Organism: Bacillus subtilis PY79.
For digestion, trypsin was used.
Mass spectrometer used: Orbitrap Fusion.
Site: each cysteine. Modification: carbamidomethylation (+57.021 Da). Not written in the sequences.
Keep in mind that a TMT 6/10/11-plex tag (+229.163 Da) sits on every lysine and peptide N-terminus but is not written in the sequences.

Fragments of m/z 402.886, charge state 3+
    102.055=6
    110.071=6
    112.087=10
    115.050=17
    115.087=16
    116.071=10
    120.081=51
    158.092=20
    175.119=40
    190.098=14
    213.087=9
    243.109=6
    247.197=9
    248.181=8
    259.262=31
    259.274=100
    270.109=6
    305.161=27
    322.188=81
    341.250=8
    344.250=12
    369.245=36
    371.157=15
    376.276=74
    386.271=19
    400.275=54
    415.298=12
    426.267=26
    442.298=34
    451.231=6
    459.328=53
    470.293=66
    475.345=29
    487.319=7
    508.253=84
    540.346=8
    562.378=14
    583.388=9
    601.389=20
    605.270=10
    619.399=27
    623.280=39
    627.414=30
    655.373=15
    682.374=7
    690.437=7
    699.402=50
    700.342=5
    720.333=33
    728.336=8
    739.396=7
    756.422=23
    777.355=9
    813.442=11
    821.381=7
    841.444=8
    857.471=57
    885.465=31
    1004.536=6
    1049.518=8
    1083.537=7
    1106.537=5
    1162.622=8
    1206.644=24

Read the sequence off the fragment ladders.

Converting the precursor at m/z 402.886 (3+) to neutral mass gives 1205.636 Da.

The y-ion series, read from the C-terminus, with a start of 19.018 (water plus a proton):
y1 175.119: +156.101 = R
y2 322.188: +147.069 = F
y3 451.231: +129.043 = E
y4 508.253: +57.022 = G
y5 623.280: +115.027 = D
y6 720.333: +97.053 = P
y7 821.381: +101.048 = T
The last y ion falls 385.26 short of MH+, which corresponds to R with the terminal +229.16

The b ions, taken from the N-terminus, build up from a proton (1.007):
b1 386.271: +385.264 = R with the terminal +229.16
b2 487.319: +101.048 = T
b4 699.402: +212.083 = possibly D + P
b5 756.422: +57.020 = G
b6 885.465: +129.043 = E
Step from the final b ion to the whole peptide (MH+ - H2O): 303.17 = possibly F + R

Peptide match RTPDGEFR; calc. mass 1205.636 Da.

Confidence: 0.99
Interpreted peaks:
y1	175.119
y2	322.188
y3	451.231
y4	508.253
y5	623.280
y6	720.333
y7	821.381
b1	386.271
b2	487.319
b4	699.402
b5	756.422
b6	885.465
y1-NH3	158.092
y2-NH3	305.161
y5-H2O	605.270
b2-NH3	470.293
b4-NH3	682.374
b5-NH3	739.396
a2	459.328
a6	857.471
parent	1206.644
int. PD	213.087
int. PDG	270.109
int. TPDG	371.157
Imm-E	102.055
Imm-R-NH3	112.087
Imm-F	120.081